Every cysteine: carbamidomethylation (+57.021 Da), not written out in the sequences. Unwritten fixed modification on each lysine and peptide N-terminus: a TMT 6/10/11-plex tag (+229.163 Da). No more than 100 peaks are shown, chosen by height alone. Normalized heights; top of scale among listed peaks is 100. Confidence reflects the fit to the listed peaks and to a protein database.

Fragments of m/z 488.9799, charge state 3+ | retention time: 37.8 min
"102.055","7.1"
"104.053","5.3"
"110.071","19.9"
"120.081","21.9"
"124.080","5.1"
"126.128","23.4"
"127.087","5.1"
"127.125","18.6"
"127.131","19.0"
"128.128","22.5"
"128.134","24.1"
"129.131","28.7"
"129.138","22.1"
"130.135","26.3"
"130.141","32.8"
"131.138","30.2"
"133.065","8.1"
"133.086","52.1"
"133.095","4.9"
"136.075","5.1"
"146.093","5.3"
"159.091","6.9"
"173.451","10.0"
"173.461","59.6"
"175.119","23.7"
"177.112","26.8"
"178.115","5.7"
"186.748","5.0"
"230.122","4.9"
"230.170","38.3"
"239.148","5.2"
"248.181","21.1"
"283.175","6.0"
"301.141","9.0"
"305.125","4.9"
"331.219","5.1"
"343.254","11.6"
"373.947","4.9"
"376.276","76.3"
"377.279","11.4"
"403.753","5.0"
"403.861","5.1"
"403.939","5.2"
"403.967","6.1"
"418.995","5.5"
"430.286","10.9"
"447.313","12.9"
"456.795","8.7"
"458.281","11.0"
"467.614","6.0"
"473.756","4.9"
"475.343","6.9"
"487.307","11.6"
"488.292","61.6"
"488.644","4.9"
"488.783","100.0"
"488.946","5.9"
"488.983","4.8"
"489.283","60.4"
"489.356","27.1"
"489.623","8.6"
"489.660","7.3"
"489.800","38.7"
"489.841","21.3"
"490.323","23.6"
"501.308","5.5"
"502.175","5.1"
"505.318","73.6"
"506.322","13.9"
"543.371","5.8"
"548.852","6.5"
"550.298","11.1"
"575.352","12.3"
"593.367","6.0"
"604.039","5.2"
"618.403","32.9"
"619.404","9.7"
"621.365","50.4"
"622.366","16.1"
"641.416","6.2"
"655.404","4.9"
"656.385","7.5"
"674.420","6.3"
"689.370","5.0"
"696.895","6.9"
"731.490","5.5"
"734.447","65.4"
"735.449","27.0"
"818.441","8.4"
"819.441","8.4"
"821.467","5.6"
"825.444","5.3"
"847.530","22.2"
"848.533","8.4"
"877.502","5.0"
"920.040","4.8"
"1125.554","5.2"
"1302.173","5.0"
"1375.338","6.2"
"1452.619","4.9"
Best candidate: LFMLLLEK
ID confidence: confident
Molecular formula: C65[13C]8H123N11[15N]2O15S; Mass error: -0.9 ppm; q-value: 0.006; Protein match: DNA damage-binding protein 1 (DDB1, Q16531); Position in protein: 280-287; Order taken from the database: F2-M3
Explained peaks:
ion	m/z
y1	376.276
y2	505.318
b4	734.447
b3	621.365
cleaved tag	230.170
y3	618.403
reporter ion	130.141
reporter ion	131.138
reporter ion	129.131
b4 isotope	735.449
reporter ion	130.135
reporter ion	128.134
reporter ion	126.128
reporter ion	128.128
b5	847.530
reporter ion	129.138
imm F	120.081
reporter ion	127.131
reporter ion	127.125
b3 isotope	622.366
y2 isotope	506.322
b1	343.254
y2-18	487.307
y1 isotope	377.279
y3 isotope	619.404
b5 isotope	848.533
imm E	102.055
a3	593.367
y4	731.490
imm M	104.053
prec^3+	488.983

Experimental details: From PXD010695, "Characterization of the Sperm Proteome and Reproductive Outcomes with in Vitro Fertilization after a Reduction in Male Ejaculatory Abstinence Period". Source species: Homo sapiens. Experimental condition: material: sperm from semen; clinical group: normal. Proteolysis was carried out with trypsin. These are HCD spectra acquired on Orbitrap Fusion.